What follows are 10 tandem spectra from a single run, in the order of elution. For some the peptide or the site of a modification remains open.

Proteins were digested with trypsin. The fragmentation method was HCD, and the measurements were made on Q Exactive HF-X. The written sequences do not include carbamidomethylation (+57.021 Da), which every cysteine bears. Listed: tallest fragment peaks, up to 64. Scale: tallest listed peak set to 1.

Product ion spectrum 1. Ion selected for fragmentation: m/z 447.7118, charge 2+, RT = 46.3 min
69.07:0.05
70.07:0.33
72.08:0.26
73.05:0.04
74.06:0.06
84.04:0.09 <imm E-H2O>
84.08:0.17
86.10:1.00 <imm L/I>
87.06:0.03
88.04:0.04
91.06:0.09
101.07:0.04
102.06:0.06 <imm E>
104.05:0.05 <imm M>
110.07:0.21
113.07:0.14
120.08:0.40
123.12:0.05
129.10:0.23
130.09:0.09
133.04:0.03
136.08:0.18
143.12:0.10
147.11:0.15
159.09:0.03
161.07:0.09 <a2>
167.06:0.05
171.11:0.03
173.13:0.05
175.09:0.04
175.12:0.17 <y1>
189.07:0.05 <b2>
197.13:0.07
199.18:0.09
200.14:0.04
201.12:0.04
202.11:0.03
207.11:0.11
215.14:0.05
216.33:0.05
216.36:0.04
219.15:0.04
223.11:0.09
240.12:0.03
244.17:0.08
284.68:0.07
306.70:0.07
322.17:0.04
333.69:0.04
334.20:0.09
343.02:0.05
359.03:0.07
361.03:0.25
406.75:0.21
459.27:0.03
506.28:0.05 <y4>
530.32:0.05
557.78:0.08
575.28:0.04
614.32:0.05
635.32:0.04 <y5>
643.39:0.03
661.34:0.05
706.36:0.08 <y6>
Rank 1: GMAEMLSR, likely, 65%
Measured neutral mass: 893.409 Da

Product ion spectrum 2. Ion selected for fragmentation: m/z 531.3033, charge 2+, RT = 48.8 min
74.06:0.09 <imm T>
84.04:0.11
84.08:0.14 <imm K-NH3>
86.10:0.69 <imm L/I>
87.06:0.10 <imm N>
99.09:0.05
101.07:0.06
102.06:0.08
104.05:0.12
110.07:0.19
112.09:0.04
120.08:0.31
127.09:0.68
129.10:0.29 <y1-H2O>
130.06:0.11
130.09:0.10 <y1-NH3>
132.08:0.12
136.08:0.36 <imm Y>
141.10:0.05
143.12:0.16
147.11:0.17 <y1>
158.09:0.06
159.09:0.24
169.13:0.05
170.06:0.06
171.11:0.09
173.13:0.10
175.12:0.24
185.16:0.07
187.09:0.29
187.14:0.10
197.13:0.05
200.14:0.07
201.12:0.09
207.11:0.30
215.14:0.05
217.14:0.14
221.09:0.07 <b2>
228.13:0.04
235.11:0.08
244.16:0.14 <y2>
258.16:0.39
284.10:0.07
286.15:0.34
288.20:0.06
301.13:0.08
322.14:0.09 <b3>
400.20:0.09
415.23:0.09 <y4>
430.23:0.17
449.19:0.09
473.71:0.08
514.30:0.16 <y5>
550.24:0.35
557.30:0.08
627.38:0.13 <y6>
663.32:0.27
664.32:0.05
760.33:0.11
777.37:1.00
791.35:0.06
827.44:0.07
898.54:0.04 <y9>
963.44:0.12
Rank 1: YGTLIVGNPK, confident, 98%
Modifications: none; Measured neutral mass: 1060.592 Da
Probable co-eluting peptide: VWNLTNCR (2+), giving y1 175.12, b2 286.15, b3 400.20, y3 449.19, y4 550.24, y5 663.32, y6 777.37, y7 963.44

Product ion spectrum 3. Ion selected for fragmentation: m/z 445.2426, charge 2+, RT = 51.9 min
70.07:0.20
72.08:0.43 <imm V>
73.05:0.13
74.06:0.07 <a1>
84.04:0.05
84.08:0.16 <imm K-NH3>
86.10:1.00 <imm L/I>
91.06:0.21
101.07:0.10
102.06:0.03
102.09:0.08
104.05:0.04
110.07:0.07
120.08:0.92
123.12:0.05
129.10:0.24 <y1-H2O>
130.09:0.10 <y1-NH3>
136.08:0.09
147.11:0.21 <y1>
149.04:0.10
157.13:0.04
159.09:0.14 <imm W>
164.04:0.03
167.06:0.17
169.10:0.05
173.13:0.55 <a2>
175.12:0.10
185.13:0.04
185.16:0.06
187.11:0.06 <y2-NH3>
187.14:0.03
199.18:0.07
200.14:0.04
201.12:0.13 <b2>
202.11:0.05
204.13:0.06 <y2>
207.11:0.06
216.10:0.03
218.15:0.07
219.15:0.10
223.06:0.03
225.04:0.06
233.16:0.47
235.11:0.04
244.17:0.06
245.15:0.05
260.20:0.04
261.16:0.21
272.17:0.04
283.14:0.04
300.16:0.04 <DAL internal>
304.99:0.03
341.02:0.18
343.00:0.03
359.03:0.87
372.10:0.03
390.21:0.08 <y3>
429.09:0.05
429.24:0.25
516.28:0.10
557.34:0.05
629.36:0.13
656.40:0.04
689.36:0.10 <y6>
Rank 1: TVDALWGK, possible, 45%
Measured neutral mass: 888.471 Da

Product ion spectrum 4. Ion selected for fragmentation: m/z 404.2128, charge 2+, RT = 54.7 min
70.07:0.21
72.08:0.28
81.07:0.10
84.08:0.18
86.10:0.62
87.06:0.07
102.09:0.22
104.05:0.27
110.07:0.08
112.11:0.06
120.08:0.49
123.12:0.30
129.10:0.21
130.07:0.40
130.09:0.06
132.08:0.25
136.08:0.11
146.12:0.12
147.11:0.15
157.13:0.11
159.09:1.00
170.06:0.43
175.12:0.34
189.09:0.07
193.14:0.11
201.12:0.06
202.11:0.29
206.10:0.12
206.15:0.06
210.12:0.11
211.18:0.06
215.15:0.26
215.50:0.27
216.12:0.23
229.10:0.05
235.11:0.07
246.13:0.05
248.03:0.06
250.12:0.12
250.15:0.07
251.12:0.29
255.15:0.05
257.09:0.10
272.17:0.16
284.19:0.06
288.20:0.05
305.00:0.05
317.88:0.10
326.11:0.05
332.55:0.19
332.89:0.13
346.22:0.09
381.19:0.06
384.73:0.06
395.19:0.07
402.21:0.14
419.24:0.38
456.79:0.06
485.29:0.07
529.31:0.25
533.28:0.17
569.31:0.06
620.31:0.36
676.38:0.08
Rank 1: no peptide assigned
Measured neutral mass: 806.411 Da

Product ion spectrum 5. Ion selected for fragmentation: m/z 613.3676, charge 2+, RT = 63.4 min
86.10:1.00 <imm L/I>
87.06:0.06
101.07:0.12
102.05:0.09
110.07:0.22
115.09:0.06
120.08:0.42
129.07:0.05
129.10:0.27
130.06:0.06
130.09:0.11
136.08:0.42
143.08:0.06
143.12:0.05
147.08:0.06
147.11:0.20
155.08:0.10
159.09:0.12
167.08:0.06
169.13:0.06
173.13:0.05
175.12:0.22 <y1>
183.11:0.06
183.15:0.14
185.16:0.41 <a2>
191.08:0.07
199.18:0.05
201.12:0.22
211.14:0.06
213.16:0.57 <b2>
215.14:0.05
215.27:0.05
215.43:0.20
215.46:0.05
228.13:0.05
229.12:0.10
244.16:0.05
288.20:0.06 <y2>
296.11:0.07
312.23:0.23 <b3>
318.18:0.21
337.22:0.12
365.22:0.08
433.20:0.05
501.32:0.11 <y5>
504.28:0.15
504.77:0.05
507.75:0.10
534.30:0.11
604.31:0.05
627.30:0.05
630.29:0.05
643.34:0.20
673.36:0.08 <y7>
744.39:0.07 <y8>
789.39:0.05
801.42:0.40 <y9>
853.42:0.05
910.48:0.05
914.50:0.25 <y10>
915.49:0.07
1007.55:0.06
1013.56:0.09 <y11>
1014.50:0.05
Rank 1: VLVIGAGDGGVIR, confident, 99%
Modifications: none; Measured neutral mass: 1224.721 Da

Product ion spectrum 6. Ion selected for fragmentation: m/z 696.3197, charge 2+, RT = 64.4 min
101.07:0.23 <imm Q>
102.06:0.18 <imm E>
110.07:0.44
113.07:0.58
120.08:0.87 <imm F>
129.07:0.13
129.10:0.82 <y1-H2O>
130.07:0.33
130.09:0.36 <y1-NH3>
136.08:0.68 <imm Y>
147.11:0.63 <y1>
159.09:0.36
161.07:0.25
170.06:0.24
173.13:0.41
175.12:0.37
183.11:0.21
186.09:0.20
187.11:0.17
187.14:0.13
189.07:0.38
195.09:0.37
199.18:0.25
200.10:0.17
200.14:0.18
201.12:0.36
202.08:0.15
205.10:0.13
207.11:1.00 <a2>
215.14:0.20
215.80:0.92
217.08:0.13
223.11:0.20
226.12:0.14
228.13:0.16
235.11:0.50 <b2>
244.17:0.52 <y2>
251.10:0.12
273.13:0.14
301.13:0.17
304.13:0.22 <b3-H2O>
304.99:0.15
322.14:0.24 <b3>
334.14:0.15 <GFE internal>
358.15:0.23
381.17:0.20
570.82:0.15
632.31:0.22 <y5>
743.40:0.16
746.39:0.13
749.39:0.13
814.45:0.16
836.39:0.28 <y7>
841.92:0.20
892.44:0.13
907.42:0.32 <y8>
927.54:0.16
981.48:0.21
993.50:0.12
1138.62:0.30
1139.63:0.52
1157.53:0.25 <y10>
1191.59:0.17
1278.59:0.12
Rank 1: SFSYAGFEMQPK, probable, 95%
Modifications: none; Measured neutral mass: 1390.625 Da

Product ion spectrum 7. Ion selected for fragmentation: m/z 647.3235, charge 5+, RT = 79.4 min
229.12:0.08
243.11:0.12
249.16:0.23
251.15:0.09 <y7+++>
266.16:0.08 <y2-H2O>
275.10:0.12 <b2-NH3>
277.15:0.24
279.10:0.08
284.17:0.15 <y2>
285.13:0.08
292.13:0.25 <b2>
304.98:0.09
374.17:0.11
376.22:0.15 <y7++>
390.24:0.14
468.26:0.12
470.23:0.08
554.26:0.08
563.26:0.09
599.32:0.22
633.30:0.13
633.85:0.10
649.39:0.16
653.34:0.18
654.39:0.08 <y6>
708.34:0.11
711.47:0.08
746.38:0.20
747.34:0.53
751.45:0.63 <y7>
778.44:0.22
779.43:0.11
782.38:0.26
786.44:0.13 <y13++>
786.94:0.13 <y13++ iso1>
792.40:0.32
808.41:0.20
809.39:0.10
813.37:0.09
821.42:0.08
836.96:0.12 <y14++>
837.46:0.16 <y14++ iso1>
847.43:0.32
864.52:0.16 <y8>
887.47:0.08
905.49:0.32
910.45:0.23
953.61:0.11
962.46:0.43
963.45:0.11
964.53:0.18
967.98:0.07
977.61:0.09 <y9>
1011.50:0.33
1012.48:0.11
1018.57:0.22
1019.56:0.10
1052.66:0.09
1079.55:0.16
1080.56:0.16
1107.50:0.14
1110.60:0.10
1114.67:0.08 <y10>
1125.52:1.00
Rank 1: YQGGNNAGHTVSDGTTTFYFHLIPSGIIHK, probable, 90%
Modifications: none; Measured neutral mass: 3231.581 Da
Probable co-eluting peptide: AVYDTFGFTFK (2+), giving y6 746.38, y7 847.43, y8 962.46, y9 1125.52

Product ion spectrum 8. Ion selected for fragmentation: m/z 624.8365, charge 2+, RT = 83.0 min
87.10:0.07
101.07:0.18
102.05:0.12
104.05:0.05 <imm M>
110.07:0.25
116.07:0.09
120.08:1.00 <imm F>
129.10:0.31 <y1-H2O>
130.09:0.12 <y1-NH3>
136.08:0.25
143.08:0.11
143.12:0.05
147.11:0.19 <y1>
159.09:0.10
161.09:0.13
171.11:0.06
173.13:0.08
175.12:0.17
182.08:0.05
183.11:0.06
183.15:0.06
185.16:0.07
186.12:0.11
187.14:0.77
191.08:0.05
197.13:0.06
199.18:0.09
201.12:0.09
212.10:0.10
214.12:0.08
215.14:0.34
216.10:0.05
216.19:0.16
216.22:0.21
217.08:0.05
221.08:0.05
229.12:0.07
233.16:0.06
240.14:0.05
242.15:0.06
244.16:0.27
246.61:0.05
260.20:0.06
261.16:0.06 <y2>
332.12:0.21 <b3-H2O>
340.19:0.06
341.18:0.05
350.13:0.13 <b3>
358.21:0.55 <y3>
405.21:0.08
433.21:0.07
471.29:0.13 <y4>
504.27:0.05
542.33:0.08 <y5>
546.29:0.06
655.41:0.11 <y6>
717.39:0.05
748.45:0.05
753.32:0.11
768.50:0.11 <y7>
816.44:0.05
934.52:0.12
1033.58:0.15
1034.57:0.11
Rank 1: DSFMLIALPNK, confident, 99%
Modifications: none; Measured neutral mass: 1247.658 Da

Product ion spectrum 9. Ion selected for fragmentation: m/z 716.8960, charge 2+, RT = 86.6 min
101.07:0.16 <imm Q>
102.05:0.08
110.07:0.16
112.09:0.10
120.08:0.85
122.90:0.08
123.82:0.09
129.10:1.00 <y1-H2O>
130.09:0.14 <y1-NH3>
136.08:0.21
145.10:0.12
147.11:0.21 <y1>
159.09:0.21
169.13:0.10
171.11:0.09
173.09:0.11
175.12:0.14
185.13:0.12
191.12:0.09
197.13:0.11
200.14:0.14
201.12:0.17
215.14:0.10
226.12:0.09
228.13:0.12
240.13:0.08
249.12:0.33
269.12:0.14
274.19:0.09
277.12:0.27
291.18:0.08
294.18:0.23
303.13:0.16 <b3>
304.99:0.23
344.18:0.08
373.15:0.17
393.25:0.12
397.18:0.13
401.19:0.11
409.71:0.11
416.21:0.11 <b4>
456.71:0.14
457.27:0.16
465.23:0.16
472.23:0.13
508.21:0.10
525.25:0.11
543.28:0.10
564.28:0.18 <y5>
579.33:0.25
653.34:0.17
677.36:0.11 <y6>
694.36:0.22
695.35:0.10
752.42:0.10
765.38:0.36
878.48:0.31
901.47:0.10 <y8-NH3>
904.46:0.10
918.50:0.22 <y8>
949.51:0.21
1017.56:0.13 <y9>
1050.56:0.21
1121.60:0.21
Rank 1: TSNLVQLLSAMQK, probable, 90%
Modifications: none; Measured neutral mass: 1431.777 Da

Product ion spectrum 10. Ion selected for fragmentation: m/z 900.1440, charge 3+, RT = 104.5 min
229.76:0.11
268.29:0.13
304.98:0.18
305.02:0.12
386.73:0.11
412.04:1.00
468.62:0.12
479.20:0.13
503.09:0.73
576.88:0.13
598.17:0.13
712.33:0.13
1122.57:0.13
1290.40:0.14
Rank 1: no reliable match
Measured neutral mass: 2697.410 Da